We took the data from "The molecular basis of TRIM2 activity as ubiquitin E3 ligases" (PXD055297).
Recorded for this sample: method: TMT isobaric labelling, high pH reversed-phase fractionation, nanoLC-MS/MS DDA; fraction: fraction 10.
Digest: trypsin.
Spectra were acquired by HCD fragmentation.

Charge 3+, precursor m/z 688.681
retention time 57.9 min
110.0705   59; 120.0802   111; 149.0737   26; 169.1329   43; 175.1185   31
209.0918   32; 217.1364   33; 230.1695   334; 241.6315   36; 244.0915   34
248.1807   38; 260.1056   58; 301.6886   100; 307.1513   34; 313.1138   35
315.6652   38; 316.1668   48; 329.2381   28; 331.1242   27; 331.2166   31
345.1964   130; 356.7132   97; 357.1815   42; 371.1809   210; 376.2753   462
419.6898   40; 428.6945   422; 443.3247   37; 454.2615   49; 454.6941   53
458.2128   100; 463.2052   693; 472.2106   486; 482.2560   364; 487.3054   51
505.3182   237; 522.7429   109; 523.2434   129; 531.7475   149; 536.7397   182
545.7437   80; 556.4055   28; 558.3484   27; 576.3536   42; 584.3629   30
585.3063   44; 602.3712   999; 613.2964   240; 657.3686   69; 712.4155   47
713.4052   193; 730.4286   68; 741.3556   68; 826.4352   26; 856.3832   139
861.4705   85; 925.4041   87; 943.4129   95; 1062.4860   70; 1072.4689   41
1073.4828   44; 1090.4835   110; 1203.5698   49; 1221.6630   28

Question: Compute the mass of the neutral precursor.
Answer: The calculation (m/z − 1.00728) × 3 returns 2063.021 Da.

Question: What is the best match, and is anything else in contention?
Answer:
  [TMT6plex]-DHMQDSFLMQPEK[TMT6plex]	near certain

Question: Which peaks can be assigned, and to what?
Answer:
376.2753,y1+
505.3182,y2+
602.3712,y3+
301.6886,y3++
730.4286,y4+
861.4705,y5+
345.1964,b1+
482.2560,b2+
241.6315,b2++
613.2964,b3+
307.1513,b3++
741.3556,b4+
371.1809,b4++
856.3832,b5+
428.6945,b5++
943.4129,b6+
472.2106,b6++
1090.4835,b7+
545.7437,b7++
1203.5698,b8+
487.3054,y2-H2O+
584.3629,y3-H2O+
712.4155,y4-H2O+
713.4052,y4-NH3+
356.7132,y4-H2O++
419.6898,b5-H2O++
925.4041,b6-H2O+
463.2052,b6-H2O++
1072.4689,b7-H2O+
536.7397,b7-H2O++
454.2615,a2+
585.3063,a3+
1062.4860,a7+
244.0915,internal QD
260.1056,internal MQ
313.1138,internal QDS-H2O
331.1242,internal QDS
110.0705,immonium H
120.0802,immonium F
230.1695,tag ion

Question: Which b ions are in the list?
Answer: b1, b2, b3, b4, b5, b6, b7 and b8.

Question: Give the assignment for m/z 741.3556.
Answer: mz=741.3556; ion=b4+; description=the first 4 residues (DHMQ), charge 1+

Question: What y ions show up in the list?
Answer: y1, y2, y3, y4 and y5.